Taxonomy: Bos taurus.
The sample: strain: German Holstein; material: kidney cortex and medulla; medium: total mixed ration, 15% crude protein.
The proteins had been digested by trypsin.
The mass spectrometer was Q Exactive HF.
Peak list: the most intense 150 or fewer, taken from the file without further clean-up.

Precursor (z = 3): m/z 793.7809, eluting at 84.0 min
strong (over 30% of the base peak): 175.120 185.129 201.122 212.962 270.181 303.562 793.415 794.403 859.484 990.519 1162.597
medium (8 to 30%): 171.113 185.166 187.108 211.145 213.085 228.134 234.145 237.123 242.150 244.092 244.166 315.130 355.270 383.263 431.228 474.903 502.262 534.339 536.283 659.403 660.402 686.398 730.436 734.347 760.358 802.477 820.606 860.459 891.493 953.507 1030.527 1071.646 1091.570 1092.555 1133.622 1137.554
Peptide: LGVIIDLAHVSVATMEAALQLSK (confidence 99%)
Formula: C106H183N27O32S; Calculated monoisotopic mass: 2378.3243 Da; Explained intensity: 32%; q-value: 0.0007; Protein's organism: Bos taurus; Neutral mass: 2378.321 Da; Stretches of unproven order: I5-V12, A18-L21, S22-K23
What each peak is: 234.145: y2 | 659.403: y6 | 730.436: y7 | 859.484: y8 | 990.519: y9 | 1091.570: y10 | 1162.597: y11 | 1133.622: y22++ | 171.113: b2 | 270.181: b3 | 383.263: b4 | 686.398: b14-H2O++ | 355.270: a4 | 660.402: y6 isotope